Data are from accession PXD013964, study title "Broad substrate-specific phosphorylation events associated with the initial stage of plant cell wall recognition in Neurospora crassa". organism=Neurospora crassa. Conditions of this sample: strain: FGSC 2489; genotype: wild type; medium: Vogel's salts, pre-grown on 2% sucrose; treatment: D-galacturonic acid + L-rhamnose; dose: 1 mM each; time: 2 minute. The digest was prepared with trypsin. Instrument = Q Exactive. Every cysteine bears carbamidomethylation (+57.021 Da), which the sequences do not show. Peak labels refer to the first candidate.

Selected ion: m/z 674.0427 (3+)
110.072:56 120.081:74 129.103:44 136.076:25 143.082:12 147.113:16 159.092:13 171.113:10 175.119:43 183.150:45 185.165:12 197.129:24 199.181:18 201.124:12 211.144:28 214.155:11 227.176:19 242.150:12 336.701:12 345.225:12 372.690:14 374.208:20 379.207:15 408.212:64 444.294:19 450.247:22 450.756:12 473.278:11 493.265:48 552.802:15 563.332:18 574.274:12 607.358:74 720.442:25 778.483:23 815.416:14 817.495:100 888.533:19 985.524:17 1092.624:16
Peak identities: y1 175.119 | y3 345.225 | y4 444.294 | y5 607.358 | y6 720.442 | y7 817.495 | y8 888.533 | y10 1092.624 | b2 143.082 | b3 242.150 | b4 379.207 | b5 450.247 | b6 563.332 | b8 815.416 | b8^2 408.212 | b10 985.524 | b10^2 493.265 | a3 214.155 | AV internal 171.113 | PI-28 internal 183.150 | PI internal 211.144 | PIY internal 374.208 | PIYV internal 473.278 | imm. H 110.072 | imm. F 120.081 | imm. Y 136.076
Top candidate: AAVHALHDLGFAPIYVVAR
Confidence: confident, 99%
Competing matches: -
Modifications: none; Formula: C95H146N26O23; Error: +0.4 ppm; Cleavages seen: 15 of 18; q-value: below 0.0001; Protein: Pentafunctional AROM polypeptide (aro-1, Q8X071); Observed mass: 2019.106 Da